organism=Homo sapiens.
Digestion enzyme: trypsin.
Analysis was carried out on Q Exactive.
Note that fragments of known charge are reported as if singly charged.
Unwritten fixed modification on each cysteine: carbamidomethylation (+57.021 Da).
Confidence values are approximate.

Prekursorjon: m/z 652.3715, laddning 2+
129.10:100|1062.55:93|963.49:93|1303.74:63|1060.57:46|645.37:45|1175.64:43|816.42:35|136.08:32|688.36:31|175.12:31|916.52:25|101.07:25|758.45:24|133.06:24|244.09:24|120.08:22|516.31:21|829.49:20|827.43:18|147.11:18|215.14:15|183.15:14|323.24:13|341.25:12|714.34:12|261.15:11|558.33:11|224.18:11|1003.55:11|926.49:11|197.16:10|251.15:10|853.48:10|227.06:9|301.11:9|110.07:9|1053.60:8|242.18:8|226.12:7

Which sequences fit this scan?
KLVFQGDEVLR
Probability correct: 0.99

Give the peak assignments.
101.07 (Q immonium) | 120.08 (F immonium) | 175.12 (y1) | 224.18 (b2-18) | 242.18 (b2) | 301.11 (internal QGD) | 323.24 (b3-18) | 341.25 (b3) | 516.31 (y4) | 688.36 (y6) | 816.42 (y7) | 963.49 (y8) | 1062.55 (y9) | 1175.64 (y10) | 1303.74 (p)

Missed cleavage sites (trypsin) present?
Yes, 1: after K1.

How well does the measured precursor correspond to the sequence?
Theory gives m/z 652.3721; the error is then -0.9 ppm.

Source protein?
GEM-interacting protein (GMIP, Q9P107), residues 298 to 308.